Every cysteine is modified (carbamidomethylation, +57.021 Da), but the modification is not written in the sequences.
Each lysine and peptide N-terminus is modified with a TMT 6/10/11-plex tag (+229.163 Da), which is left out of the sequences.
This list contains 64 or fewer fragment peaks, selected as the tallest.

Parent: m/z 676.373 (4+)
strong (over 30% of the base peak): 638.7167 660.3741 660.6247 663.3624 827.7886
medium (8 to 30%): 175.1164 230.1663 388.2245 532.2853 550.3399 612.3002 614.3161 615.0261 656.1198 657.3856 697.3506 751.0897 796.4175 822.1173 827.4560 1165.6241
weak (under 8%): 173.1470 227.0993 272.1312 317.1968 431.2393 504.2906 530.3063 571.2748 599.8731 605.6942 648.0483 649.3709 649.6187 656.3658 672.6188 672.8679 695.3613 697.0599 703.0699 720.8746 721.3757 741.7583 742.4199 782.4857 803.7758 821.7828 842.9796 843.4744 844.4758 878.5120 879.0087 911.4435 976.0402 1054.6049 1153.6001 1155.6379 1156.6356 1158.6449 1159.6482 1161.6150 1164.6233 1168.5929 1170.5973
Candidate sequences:
1. SNTPIKVDGKDVM(ox)PEVNR, probability 99%
Formula: C108[13C]12H203N28[15N]3O36S; Theoretical neutral mass: 2701.5041 Da; Explained intensity: 60%; Bonds covered: 12 of 17; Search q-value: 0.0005
Identified fragments: y(1)+ +R 175.1164, y(3)+ +VN 388.2245, y(5)+ +PE 614.3161, y(10)++ 695.3613, b(1)+ +S 317.1968, b(2)+ +N 431.2393, b(3)+ +T 532.2853, b(5)+ +PI 742.4199, b(6)++ +K 550.3399, b(7)++ +V 599.8731, b(8)++ +D 657.3856, b(11)+++ +GKD 615.0261, b(12)+++ +V 648.0483, b(13)+++ +M(ox) 697.0599, y(2)-NH3+ 272.1312, y(6)-CH4SO+ 697.3506, y(7)-CH4SO+ 796.4175, y(8)-CH4SO+ 911.4435, y(10)-CH4SO++ 663.3624, a(3)+ 504.2906, parent-CH4SO++++ 660.3741, internal DGK 530.3063, internal PIKVD 782.4857, whole tag 230.1663, parent-CH4SO++++ isotope 660.6247

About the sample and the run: organism=Mus musculus. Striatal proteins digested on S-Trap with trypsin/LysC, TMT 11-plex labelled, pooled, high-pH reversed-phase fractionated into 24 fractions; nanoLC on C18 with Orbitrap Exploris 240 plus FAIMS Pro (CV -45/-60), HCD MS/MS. Sample conditions: run type: fraction series; material: striatum; mixed conditions: vehicle + L-dopa and sitagliptin + L-dopa; fraction: fraction 01. The protein sample was treated with trypsin for digestion. The mass spectrometer used was Orbitrap Exploris 240, with HCD as the fragmentation method.